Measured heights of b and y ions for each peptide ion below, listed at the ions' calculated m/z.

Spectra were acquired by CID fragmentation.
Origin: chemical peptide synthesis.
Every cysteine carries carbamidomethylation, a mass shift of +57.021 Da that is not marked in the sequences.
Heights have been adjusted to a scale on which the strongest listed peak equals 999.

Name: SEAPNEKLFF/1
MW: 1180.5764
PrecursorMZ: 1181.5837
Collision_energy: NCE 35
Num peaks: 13
385.172 1 b4
426.239 1 y3
499.215 4 b5
554.334 105 y4
628.257 113 b6
683.376 41 y5
756.352 117 b7
797.419 22 y6
869.436 841 b8
894.472 434 y7
965.509 419 y8
1016.505 999 b9
1094.552 5 y9

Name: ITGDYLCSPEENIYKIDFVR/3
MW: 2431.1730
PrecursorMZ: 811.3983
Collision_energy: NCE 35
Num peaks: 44
272.160 2 b3
274.187 18 y2
325.187 1 y5++
387.187 38 b4
389.235 8 y6++
421.256 54 y3
470.766 12 y7++
527.308 7 y8++
536.283 43 y4
550.251 84 b5
584.330 38 y9++
649.367 96 y5
663.335 81 b6
713.372 42 y11++
761.899 317 y12++
777.462 41 y6
805.415 10 y13++
823.365 25 b7
885.430 999 y14++
892.414 16 b15++
910.398 16 b8
940.525 66 y7
941.972 655 y15++
948.956 6 b16++
1006.469 16 b17++
1007.450 14 b9
1023.504 348 y16++
1053.609 12 y8
1080.004 5 b18++
1081.017 104 y17++
1109.528 828 y18++
1129.538 4 b19++
1136.493 5 b10
1160.052 161 y19++
1167.652 26 y9
1265.535 6 b11
1296.695 9 y10
1379.578 6 b12
1425.737 3 y11
1492.662 5 b13
1522.790 6 y12
1609.822 3 y13
1655.726 3 b14
1769.853 1 y14

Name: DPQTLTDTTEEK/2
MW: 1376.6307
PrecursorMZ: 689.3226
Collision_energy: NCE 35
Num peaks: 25
213.087 21 b2
276.155 48 y2
341.146 49 b3
361.664 1 y6++
405.198 27 y3
412.188 3 y7++
442.193 172 b4
468.730 7 y8++
506.246 71 y4
519.253 15 y9++
555.277 207 b5
583.283 57 y10++
607.293 147 y5
631.809 257 y11++
656.325 146 b6
722.320 298 y6
771.352 47 b7
823.368 999 y7
872.400 39 b8
936.452 501 y8
973.447 22 b9
1037.500 435 y9
1102.490 34 b10
1165.558 58 y10
1231.532 31 b11

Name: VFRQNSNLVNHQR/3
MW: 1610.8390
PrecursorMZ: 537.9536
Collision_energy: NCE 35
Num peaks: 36
175.119 36 y1
202.126 10 b3++
220.622 33 y3++
247.144 19 b2
266.156 6 b4++
277.643 96 y4++
303.178 148 y2
323.177 10 b5++
327.178 101 y5++
366.693 19 b6++
383.720 79 y6++
403.245 45 b3
423.714 220 b7++
440.236 250 y3
480.257 341 b8++
484.257 76 y8++
529.791 314 b9++
541.279 3 y9++
554.279 999 y4
605.308 20 y10++
645.347 52 b5
653.348 619 y5
655.342 159 b11++
683.358 92 y11++
719.371 118 b12++
732.379 65 b6
756.893 67 y12++
766.432 114 y6
846.422 228 b7
880.475 46 y7
959.506 179 b8
967.507 3 y8
1058.574 46 b9
1172.617 26 b10
1209.608 1 y10
1309.676 1 b11

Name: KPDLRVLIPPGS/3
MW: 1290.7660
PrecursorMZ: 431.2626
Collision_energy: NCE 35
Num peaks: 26
163.071 3 y2
171.095 2 b3++
226.155 12 b2
260.124 14 y3
305.687 7 b5++
341.182 114 b3
355.221 3 b6++
357.177 108 y4
411.763 43 b7++
419.761 999 y8++
454.266 13 b4
468.305 494 b8++
470.261 5 y5
476.303 9 y9++
516.832 187 b9++
533.816 2 y10++
565.358 105 b10++
582.343 6 y11++
583.345 1 y6
593.869 269 b11++
610.367 1 b5
682.413 1 y7
709.436 1 b6
822.520 1 b7
935.604 2 b8
1032.656 1 b9